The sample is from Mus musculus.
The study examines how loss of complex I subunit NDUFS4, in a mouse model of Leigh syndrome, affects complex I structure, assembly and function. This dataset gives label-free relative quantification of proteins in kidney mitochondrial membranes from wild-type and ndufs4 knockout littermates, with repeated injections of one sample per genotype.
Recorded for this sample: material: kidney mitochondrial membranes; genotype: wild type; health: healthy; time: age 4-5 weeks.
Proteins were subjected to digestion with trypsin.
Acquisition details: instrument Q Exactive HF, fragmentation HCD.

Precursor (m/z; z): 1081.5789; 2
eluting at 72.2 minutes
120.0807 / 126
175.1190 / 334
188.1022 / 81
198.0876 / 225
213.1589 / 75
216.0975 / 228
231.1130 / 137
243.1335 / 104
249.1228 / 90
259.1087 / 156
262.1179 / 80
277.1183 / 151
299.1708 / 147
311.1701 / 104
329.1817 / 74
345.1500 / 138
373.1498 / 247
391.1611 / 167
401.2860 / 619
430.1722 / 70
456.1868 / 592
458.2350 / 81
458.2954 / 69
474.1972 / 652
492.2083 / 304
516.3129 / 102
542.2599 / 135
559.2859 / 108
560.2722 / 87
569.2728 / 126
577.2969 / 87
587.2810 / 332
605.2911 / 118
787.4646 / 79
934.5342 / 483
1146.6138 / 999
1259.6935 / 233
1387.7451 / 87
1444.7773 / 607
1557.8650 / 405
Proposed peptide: EFNTIIGQLPDFSAIDLIR [very strong, 99%]
Modified residues: none
Formula: C99H156N24O30
Calculated monoisotopic mass: 2161.1419 Da
Error: +0.6 ppm
Intensity explained: 81%
Cleavages seen: 13 of 18
Order not shown by the fragments: E1-F2, P10-D11, S13-I15
Fragment annotation:
175.1190 y1
401.2860 y3
516.3129 y4
787.4646 y7
934.5342 y8
1146.6138 y10
1259.6935 y11
1387.7451 y12
1444.7773 y13
1557.8650 y14
277.1183 b2
391.1611 b3
492.2083 b4
605.2911 b5
259.1087 b2-H2O
373.1498 b3-H2O
474.1972 b4-H2O
587.2810 b5-H2O
249.1228 a2
577.2969 a5
188.1022 int. NT-CO
198.0876 int. NT-H2O
216.0975 int. NT
262.1179 int. FN
299.1708 int. IGQ
311.1701 int. NTI-H2O
329.1817 int. NTI
120.0807 imm. F